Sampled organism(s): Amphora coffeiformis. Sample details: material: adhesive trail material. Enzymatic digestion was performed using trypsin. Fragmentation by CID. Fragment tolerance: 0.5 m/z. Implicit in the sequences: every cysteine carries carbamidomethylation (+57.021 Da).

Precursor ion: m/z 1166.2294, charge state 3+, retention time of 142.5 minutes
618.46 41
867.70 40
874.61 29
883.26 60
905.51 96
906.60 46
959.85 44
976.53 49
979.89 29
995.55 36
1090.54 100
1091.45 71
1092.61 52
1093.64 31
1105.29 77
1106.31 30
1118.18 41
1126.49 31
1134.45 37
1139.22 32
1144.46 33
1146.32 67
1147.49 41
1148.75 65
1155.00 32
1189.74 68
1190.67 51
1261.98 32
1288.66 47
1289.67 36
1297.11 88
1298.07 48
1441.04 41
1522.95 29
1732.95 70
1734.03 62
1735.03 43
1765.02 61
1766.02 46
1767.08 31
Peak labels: none
Potential peptides: unknown
Precursor neutral mass: 3495.666 Da